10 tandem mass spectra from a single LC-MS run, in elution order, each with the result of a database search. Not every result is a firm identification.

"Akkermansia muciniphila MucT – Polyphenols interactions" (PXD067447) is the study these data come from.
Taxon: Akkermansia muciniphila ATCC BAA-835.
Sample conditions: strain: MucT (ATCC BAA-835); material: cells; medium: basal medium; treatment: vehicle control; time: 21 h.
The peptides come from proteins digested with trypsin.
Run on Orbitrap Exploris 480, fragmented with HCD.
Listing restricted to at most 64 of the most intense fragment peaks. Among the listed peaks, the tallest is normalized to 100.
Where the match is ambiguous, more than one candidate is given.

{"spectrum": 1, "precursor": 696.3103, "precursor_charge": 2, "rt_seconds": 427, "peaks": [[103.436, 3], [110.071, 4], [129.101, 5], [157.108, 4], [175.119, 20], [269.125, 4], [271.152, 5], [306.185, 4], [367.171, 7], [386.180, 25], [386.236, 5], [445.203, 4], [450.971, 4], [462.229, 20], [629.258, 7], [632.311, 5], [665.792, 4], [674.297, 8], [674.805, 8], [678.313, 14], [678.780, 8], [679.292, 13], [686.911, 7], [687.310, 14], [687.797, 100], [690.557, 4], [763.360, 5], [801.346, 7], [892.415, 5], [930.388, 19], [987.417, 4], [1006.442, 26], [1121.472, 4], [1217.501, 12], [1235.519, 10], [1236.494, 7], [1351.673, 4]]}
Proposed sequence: RNDNETAEGTER, probability 99%
Calculated mass: 1390.6073 Da | Precursor error: -0.9 ppm | Share of listed intensity explained: 71% | Backbone bonds with an ion: 9 of 11 | Measured neutral mass: 1390.606 Da | Order not fixed by the main ion series: T6-A7, T10-E11
Peak annotations: 157.108 y1-H2O | 175.119 y1 | 271.152 b2 | 386.180 b3 | 445.203 y4-NH3 | 462.229 y4 | 629.258 b5 | 687.310 p-H2O++ | 687.797 p-NH3++ | 763.360 y7 | 801.346 b7 | 892.415 y8 | 930.388 b8 | 987.417 b9 | 1006.442 y9 | 1121.472 y10 | 1217.501 b11 | 1235.519 y11

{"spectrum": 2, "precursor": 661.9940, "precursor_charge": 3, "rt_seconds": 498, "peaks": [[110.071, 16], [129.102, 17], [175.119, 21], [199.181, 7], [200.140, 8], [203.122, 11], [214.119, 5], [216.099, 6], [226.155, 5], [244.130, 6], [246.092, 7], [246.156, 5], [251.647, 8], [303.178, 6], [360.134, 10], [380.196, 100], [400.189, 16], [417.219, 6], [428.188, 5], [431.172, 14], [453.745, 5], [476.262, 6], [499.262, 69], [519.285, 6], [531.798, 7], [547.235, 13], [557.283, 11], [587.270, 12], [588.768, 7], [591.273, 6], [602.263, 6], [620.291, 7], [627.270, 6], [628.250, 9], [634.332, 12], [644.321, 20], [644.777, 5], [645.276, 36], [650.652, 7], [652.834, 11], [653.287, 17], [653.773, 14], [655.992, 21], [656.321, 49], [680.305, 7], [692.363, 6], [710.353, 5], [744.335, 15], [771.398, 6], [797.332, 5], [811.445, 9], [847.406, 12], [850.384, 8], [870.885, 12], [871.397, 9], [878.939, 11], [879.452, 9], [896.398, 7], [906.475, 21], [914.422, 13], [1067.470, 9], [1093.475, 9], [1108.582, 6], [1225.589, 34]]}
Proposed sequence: LLNRGAGENGAGDGAERNGR, probability 90%
Calculated mass: 1982.9631 Da | Precursor error: -1.5 ppm | Share of listed intensity explained: 34% | Backbone bonds with an ion: 6 of 19 | Measured neutral mass: 1982.960 Da | Order not fixed by the main ion series: L1-R4, G5-A6, G7-E8, N9-D13, G14-E16, R17-G19
Peak annotations: 175.119 y1 | 199.181 a2 | 251.647 y4++ | 380.196 y7++ | 587.270 y12++ | 655.992 p-H2O+++ | 656.321 p-NH3+++ | 680.305 y14++ | 744.335 y16++ | 811.445 b8 | 870.885 y18-NH3++ | 1225.589 b13

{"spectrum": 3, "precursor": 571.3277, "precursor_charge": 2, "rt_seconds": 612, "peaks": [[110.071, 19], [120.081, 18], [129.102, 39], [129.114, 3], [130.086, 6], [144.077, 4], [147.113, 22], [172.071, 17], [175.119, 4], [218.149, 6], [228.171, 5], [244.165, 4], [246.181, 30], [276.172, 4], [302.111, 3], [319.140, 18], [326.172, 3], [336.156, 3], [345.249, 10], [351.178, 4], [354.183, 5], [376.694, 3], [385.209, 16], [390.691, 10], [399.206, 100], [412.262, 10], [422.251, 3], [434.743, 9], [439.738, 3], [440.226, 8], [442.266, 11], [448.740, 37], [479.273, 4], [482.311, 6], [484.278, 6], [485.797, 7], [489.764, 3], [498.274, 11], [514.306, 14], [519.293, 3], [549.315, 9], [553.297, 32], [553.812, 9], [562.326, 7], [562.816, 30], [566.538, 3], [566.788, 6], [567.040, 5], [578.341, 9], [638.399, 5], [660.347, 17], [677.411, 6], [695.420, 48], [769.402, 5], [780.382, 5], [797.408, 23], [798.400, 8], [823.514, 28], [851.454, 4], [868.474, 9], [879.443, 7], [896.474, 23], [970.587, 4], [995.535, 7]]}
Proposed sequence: NGFKGGVHVVK, probability 99%
Calculated mass: 1140.6404 Da | Precursor error: +0.4 ppm | Share of listed intensity explained: 78% | Backbone bonds with an ion: 9 of 10 | Measured neutral mass: 1140.641 Da | Order not fixed by the main ion series: G6-V7
Peak annotations: 110.071 Imm-H | 120.081 Imm-F | 129.102 y1-H2O | 130.086 y1-NH3 | 144.077 a2 | 147.113 y1 | 172.071 b2 | 228.171 y2-H2O | 246.181 y2 | 276.172 int FK | 302.111 b3-NH3 | 319.140 b3 | 345.249 y3 | 351.178 int GGVH | 390.691 b8-NH3++ | 399.206 b8++ | 412.262 y8++ | 439.738 b9-H2O++ | 440.226 b9-NH3++ | 448.740 b9++ | 482.311 y4 | 485.797 y9++ | 489.764 b10-NH3++ | 498.274 b10++ | 514.306 y10++ | 562.326 p-H2O++ | 562.816 p-NH3++ | 638.399 y6 | 660.347 b7 | 695.420 y7 | 780.382 b8-NH3 | 797.408 b8 | 823.514 y8 | 868.474 a9 | 879.443 b9-NH3 | 896.474 b9 | 970.587 y9 | 995.535 b10

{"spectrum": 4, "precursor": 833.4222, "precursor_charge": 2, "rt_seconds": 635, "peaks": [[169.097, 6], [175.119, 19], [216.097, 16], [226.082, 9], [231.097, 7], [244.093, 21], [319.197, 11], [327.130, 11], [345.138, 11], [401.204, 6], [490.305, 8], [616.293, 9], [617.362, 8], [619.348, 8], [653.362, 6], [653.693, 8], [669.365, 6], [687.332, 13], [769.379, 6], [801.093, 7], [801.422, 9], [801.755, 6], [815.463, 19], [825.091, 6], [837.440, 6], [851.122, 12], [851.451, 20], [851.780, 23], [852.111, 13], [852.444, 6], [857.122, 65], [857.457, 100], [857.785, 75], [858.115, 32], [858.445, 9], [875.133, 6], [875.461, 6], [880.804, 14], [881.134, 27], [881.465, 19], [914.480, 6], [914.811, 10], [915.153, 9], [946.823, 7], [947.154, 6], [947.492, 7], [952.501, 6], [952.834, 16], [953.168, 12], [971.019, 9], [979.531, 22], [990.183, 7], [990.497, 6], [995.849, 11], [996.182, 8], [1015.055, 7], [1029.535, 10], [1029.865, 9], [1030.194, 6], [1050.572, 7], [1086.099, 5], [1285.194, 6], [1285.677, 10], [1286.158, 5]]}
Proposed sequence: TENVPRALNDAYFR, probability 60%
Measured neutral mass: 1664.830 Da
Peak annotations: 175.119 y1 | 231.097 b2 | 327.130 b3-H2O | 345.138 b3

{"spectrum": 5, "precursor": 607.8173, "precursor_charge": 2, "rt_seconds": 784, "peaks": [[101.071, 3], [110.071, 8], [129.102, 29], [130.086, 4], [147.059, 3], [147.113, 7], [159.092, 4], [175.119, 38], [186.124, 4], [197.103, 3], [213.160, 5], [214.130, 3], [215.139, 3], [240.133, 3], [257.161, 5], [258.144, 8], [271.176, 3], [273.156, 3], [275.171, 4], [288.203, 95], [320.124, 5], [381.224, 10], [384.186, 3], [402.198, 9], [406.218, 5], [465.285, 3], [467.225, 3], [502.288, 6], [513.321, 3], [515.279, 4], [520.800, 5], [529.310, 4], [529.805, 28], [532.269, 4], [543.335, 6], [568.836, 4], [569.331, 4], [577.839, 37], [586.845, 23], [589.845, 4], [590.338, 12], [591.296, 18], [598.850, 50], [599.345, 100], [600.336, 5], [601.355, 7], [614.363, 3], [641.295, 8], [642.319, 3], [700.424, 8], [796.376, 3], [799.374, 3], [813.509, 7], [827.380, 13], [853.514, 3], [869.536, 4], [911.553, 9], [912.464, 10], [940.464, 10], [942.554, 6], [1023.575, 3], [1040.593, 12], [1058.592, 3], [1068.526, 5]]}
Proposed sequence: GRPGGSEWIQK, probability 90%
Calculated mass: 1213.6204 Da | Precursor error: -0.3 ppm | Share of listed intensity explained: 16% | Backbone bonds with an ion: 5 of 10 | Measured neutral mass: 1213.620 Da | Order not fixed by the main ion series: G1-R2, P3-E7
Peak annotations: 101.071 Imm-Q | 129.102 y1-H2O | 130.086 y1-NH3 | 147.113 y1 | 159.092 Imm-W | 197.103 b2-NH3 | 214.130 b2 | 257.161 y2-H2O | 258.144 y2-NH3 | 275.171 y2 | 641.295 b7 | 827.380 b8 | 912.464 a9 | 940.464 b9 | 1068.526 b10

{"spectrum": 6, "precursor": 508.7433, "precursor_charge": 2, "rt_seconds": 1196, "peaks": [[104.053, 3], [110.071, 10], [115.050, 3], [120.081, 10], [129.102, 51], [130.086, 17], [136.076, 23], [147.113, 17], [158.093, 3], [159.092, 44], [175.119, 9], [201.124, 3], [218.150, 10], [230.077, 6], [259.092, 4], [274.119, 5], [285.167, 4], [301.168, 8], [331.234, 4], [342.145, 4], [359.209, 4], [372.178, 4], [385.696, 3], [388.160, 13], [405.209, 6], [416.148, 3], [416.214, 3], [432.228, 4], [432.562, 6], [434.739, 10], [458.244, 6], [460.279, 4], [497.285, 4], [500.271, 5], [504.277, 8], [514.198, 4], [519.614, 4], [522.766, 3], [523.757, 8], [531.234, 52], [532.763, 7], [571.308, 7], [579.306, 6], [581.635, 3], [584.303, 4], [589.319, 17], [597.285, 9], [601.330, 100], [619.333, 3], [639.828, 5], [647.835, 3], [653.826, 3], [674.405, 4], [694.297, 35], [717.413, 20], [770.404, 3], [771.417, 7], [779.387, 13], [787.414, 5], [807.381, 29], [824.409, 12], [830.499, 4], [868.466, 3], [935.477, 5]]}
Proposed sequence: GGDWPVTER, probability 99%
Calculated mass: 1015.4723 Da | Precursor error: -0.3 ppm | Share of listed intensity explained: 29% | Backbone bonds with an ion: 6 of 8 | Measured neutral mass: 1015.472 Da | Order not fixed by the main ion series: T7-E8
Peak annotations: 115.050 b2 | 158.093 y1-NH3 | 159.092 Imm-W | 175.119 y1 | 230.077 b3 | 301.168 y5++ | 385.696 y6-NH3++ | 405.209 y3 | 504.277 y4 | 584.303 y5-NH3 | 601.330 y5 | 787.414 y6

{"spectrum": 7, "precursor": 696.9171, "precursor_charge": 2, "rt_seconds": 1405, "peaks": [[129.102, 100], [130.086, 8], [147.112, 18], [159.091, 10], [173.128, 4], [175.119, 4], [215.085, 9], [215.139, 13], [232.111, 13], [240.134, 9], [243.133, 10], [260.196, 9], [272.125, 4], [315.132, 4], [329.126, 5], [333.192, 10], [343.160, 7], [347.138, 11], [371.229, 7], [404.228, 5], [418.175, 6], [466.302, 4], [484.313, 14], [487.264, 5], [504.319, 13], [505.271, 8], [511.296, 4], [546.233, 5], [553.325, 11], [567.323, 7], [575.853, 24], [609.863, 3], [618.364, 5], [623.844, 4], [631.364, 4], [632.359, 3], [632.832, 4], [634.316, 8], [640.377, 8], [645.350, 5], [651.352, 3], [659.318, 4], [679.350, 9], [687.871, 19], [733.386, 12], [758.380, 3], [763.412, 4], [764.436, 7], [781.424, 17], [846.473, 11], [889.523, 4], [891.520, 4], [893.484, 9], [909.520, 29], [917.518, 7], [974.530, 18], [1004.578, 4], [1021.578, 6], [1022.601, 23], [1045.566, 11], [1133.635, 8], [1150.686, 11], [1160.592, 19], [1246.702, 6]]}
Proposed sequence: LEKIKYNPFLK, probability 99%
Calculated mass: 1391.8177 Da | Precursor error: +1.4 ppm | Share of listed intensity explained: 52% | Backbone bonds with an ion: 9 of 10 | Measured neutral mass: 1391.820 Da | Order not fixed by the main ion series: P8-F9
Peak annotations: 129.102 y1-H2O | 130.086 y1-NH3 | 147.112 y1 | 215.139 a2 | 243.133 b2 | 260.196 y2 | 371.229 b3 | 466.302 b4-H2O | 484.313 b4 | 504.319 y4 | 567.323 b9++ | 575.853 y9++ | 618.364 y5 | 631.364 y10-H2O++ | 640.377 y10++ | 781.424 y6 | 889.523 b7 | 909.520 y7 | 1022.601 y8 | 1133.635 b9 | 1150.686 y9 | 1246.702 b10

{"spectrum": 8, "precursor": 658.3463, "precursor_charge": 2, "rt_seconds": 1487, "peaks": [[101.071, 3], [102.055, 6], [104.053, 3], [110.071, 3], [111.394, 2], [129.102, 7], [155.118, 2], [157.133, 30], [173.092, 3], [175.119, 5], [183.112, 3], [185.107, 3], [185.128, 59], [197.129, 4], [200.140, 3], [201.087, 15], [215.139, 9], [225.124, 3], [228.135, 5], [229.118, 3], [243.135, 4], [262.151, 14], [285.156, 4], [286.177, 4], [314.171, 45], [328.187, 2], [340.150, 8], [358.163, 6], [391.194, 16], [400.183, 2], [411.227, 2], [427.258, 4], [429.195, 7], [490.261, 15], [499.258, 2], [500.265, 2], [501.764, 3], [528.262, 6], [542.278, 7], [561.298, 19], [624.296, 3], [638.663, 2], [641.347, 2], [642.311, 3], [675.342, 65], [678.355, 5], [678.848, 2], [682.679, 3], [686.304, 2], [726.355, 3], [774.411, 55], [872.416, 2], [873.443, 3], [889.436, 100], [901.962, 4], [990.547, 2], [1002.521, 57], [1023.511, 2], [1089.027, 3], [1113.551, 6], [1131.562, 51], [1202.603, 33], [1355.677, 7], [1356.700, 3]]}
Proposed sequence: IAELDVNAVESR, probability 99%
Calculated mass: 1314.6779 Da | Precursor error: +0.1 ppm | Share of listed intensity explained: 87% | Backbone bonds with an ion: 11 of 11 | Measured neutral mass: 1314.678 Da | Order not fixed by the main ion series: none
Peak annotations: 102.055 Imm-E | 157.133 a2 | 173.092 int AE-CO | 175.119 y1 | 185.128 b2 | 201.087 int AE | 215.139 int EL-CO | 225.124 int EL-H2O | 229.118 int LD | 243.135 int EL | 262.151 y2 | 285.156 int VNA | 286.177 a3 | 314.171 b3 | 328.187 int LDV | 340.150 int ELD-H2O | 358.163 int ELD | 391.194 y3 | 400.183 int DVNA | 427.258 b4 | 429.195 int AELD | 490.261 y4 | 501.764 y9++ | 542.278 b5 | 561.298 y5 | 641.347 b6 | 675.342 y6 | 774.411 y7 | 872.416 y8-NH3 | 889.436 y8 | 1002.521 y9 | 1113.551 y10-H2O | 1131.562 y10 | 1202.603 y11

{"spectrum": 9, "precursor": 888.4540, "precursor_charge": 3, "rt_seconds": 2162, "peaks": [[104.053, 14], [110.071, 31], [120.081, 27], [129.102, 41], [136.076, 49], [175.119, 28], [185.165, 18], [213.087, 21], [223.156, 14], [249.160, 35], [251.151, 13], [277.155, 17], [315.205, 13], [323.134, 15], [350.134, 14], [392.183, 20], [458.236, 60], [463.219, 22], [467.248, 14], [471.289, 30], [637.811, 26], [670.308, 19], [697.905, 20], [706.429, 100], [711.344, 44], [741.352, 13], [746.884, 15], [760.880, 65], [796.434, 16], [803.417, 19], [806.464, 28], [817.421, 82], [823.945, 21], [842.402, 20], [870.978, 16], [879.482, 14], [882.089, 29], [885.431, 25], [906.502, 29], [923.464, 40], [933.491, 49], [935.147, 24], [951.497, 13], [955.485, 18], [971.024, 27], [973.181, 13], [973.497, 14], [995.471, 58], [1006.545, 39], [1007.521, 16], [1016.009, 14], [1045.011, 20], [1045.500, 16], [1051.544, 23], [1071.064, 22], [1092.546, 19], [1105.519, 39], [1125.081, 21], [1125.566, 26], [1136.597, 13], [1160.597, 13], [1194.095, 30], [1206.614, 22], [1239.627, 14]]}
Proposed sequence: YLDMEAEAEPISTDAGRVVARLEK, probability 90%
Calculated mass: 2662.3272 Da | Precursor error: +4.9 ppm | Share of listed intensity explained: 22% | Backbone bonds with an ion: 8 of 23 | Measured neutral mass: 2662.340 Da | Order not fixed by the main ion series: Y1-L2, P10-K24
Peak annotations: 104.053 Imm-M | 129.102 y1-H2O | 136.076 Imm-Y | 249.160 a2 | 277.155 b2 | 392.183 b3 | 806.464 y15++ | 870.978 y16++ | 906.502 y17++ | 971.024 y18++ | 1006.545 y19++ | 1071.064 y20++ | 1194.095 y22++

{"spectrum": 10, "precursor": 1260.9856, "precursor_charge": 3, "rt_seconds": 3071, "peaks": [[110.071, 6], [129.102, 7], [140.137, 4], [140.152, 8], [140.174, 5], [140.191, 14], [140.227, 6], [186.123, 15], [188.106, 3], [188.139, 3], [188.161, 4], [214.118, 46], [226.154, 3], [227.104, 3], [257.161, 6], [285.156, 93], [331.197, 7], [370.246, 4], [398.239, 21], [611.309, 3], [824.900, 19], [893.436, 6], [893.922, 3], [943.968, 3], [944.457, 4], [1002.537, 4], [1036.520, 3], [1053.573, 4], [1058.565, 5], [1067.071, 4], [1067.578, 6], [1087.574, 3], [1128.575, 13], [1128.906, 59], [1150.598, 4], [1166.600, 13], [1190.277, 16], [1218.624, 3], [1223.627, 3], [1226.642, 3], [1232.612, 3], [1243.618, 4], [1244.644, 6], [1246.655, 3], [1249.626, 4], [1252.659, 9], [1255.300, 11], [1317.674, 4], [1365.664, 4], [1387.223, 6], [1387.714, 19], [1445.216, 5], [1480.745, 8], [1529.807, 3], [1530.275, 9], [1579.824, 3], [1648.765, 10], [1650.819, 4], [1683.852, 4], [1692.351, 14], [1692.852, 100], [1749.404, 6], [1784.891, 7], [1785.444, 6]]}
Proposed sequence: NVAIPEVVADYIGRLVNATHPGESEASGGVKYGASPR, probability 60%
Measured neutral mass: 3779.935 Da
Peak annotations: 110.071 Imm-H | 186.123 a2 | 214.118 b2 | 257.161 a3 | 285.156 b3 | 370.246 a4 | 398.239 b4 | 824.900 y17++ | 893.436 y18++ | 943.968 y19++ | 1058.565 b20-NH3++ | 1067.071 b20++ | 1067.578 b20++ isotope | 1243.618 b24-NH3++ | 1255.300 p-NH3+++ | 1365.664 y14 | 1387.223 y27++ | 1387.714 y27++ isotope | 1648.765 y17 | 1683.852 y33-NH3++ | 1692.351 y33++